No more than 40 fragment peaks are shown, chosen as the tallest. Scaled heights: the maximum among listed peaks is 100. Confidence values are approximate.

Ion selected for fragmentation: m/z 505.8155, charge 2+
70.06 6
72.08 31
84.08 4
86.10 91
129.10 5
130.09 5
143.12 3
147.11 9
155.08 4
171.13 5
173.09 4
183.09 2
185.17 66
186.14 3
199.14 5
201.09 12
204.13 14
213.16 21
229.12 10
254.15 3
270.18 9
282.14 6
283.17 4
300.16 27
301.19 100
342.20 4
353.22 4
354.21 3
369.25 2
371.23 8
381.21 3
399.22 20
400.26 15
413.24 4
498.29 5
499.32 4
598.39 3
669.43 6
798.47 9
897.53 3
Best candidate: IVEAVVVPGK
Certainty: 0.99
Modifications: none | Calculated mass: 1009.6172 Da | Precursor mass error: -0.7 ppm | Share of listed intensity explained: 91% | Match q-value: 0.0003 | Protein match: Fructose-bisphosphate aldolase (LOC725455, A0A7M7MTN4) | Protein positions: 35-44 | Protein's organism: Apis mellifera | Precursor neutral mass: 1009.616 Da | Residues the ladder does not order: none
Marked peaks: 147.11 [y1] | 204.13 [y2] | 301.19 [y3] | 400.26 [y4] | 499.32 [y5] | 598.39 [y6] | 669.43 [y7] | 798.47 [y8] | 897.53 [y9] | 213.16 [b2] | 342.20 [b3] | 413.24 [b4] | 129.10 [y1-18] | 130.09 [y1-17] | 283.17 [y3-18] | 185.17 [a2] | 155.08 [PG internal] | 199.14 [VV internal] | 229.12 [VE internal] | 254.15 [VPG internal] | 270.18 [AVV internal] | 282.14 [VEA-18 internal] | 300.16 [VEA internal] | 353.22 [VVPG internal] | 369.25 [AVVV internal] | 399.22 [VEAV internal] | 70.06 [imm. P] | 72.08 [imm. V] | 84.08 [imm. K-17] | 86.10 [imm. L/I]

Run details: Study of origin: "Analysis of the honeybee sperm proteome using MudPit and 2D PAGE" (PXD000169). Organism: Apis mellifera. Conditions of this sample: material: sperm; time: adult male, 2-3 weeks after emergence; method: MudPIT, strong cation exchange then C18, Agilent QTOF. Digestion was done with trypsin.